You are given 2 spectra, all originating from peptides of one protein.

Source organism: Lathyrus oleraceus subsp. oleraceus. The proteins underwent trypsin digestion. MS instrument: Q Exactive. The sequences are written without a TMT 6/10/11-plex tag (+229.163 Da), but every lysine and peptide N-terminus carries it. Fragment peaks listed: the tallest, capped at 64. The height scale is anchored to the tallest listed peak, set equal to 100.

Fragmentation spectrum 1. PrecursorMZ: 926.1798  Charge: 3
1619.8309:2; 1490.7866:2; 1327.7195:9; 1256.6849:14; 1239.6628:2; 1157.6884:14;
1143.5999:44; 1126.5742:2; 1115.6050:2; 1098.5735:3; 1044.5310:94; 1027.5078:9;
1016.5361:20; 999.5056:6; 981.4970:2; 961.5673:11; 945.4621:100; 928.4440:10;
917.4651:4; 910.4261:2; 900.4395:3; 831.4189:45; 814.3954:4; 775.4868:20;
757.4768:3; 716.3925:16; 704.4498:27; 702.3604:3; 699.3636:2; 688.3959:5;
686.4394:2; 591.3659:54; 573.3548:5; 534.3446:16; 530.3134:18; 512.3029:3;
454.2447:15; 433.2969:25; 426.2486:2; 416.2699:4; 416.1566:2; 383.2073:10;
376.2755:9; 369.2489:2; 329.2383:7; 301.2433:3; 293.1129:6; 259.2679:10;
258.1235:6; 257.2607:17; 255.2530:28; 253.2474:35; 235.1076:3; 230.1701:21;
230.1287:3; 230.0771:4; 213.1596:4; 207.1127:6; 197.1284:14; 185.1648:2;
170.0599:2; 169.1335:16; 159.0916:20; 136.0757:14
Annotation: 376.2755 [y1] | 433.2969 [y2] | 534.3446 [y3] | 591.3659 [y4] | 704.4498 [y5] | 775.4868 [y6] | 961.5673 [y7] | 1157.6884 [y9] | 329.2383 [b1] | 416.2699 [b2] | 530.3134 [b3] | 716.3925 [b4] | 831.4189 [b5] | 945.4621 [b6] | 1044.5310 [b7] | 1143.5999 [b8] | 1256.6849 [b9] | 1327.7195 [b10] | 1490.7866 [b11] | 1619.8309 [b12] | 573.3548 [y4-18] | 686.4394 [y5-18] | 757.4768 [y6-18] | 512.3029 [b3-18] | 699.3636 [b4-17] | 814.3954 [b5-17] | 928.4440 [b6-17] | 1027.5078 [b7-17] | 1126.5742 [b8-17] | 1239.6628 [b9-17] | 301.2433 [a1] | 688.3959 [a4] | 917.4651 [a6] | 1016.5361 [a7] | 1115.6050 [a8] | 169.1335 [internal PV-28] | 185.1648 [internal VL-28] | 197.1284 [internal PV] | 207.1127 [internal AY-28] | 213.1596 [internal VL] | 230.0771 [internal DN] | 230.1287 [internal WA-28] | 235.1076 [internal AY] | 258.1235 [internal WA] | 293.1129 [internal YE] | 383.2073 [internal PVW] | 416.1566 [internal NWD] | 454.2447 [internal PVWA] | 136.0757 [immonium Y] | 159.0916 [immonium W] | 230.1701 [whole tag]
Peptide call: VSNWDNVVLAYEPVWAIGTGK (99%)

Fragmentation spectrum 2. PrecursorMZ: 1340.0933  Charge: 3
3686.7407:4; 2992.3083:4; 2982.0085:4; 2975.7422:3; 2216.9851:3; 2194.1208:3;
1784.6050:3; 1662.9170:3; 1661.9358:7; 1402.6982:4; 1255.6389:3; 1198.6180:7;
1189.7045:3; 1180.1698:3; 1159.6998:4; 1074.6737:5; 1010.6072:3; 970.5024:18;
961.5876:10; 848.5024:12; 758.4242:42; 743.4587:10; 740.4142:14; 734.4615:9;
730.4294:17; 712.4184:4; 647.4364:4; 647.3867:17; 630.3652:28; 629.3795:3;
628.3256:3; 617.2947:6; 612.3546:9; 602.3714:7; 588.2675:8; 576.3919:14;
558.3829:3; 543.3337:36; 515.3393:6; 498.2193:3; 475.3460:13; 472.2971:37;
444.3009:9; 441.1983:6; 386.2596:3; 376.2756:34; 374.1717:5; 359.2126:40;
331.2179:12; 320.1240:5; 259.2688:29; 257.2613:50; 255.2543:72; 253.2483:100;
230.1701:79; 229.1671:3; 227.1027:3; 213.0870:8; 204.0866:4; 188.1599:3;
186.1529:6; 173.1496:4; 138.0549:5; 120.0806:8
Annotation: 376.2756 [y1] | 475.3460 [y2] | 576.3919 [y3] | 734.4615 [y5] | 848.5024 [y6] | 961.5876 [y7] | 1074.6737 [y8] | 1189.7045 [y9] | 1661.9358 [y13] | 359.2126 [b1] | 472.2971 [b2] | 543.3337 [b3] | 630.3652 [b4] | 758.4242 [b5] | 970.5024 [b7] | 1198.6180 [b9] | 1255.6389 [b10] | 1402.6982 [b11] | 558.3829 [y3-18] | 612.3546 [b4-18] | 740.4142 [b5-18] | 331.2179 [a1] | 444.3009 [a2] | 515.3393 [a3] | 602.3714 [a4] | 730.4294 [a5] | 213.0870 [internal PD] | 227.1027 [internal PE] | 320.1240 [internal DGF] | 374.1717 [internal PEF] | 441.1983 [internal PDID] | 498.2193 [internal PDIDG] | 588.2675 [internal PEFVD] | 120.0806 [immonium F] | 230.1701 [whole tag]
Peptide call: ELASQPDIDGFLVGGASLKPEFVDIINSATVK (90%)

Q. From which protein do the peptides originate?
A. Triose-phosphate isomerase (KIW84_057850, A0A9D5ANH2, Pisum sativum).

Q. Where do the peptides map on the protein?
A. VSNWDNVVLAYEPVWAIGTGK (155-175), ELASQPDIDGFLVGGASLKPEFVDIINSATVK (220-251).

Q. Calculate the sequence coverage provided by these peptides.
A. Out of 252 residues, 53; that is 21%.